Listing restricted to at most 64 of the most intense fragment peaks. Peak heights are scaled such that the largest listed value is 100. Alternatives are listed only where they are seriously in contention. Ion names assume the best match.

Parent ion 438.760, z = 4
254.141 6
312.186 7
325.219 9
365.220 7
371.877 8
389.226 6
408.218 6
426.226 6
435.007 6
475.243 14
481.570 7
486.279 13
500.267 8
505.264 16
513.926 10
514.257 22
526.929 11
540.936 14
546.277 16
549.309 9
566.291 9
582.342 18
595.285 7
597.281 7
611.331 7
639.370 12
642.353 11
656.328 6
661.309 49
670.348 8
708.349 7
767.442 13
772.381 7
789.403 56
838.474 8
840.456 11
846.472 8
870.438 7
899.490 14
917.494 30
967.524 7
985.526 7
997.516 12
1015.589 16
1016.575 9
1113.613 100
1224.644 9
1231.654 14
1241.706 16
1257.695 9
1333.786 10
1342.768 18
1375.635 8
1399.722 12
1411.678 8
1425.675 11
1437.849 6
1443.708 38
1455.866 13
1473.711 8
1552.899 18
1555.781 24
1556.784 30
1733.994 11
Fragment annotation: y(4) (475.243) | y(5) (546.277) | y(6) (661.309) | y(7) (789.403) | y(8) (917.494) | y(9) (1016.575) | y(10) (1113.613) | y(10)^3 (371.877) | y(11) (1241.706) | y(12) (1342.768) | y(13) (1455.866) | y(14) (1552.899) | y(7)-17 (772.381) | y(8)-18 (899.490) | y(9)-17^2 (500.267) | y(13)-18 (1437.849) | internal-PLT (312.186) | internal-KPV (325.219) | internal-PVKKDA (639.370)
Possible identities:
1. KAPLTKPVKKDAQAEK: almost certain
Mods: none
Chemical formula: C78H138N22O23
Bond coverage: 11 of 15
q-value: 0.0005
Neutral mass: 1751.011 Da

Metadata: Sample: Rattus norvegicus. Fast-scan cyclic voltammetry at carbon microelectrodes was used to co-detect dopamine and met-enkephalin release in rat striatal slices under electrical stimulation of varying parameters. Peptides released from slices were captured on C18 microbeads and analysed by mass spectrometry to validate the enkephalin signals. Recorded for this sample: material: striatal slice releasate; extract: C18 microbead capture. Note that the peptides were measured with no protease digestion. The experiment used timsTOF Pro 2 as its mass spectrometer.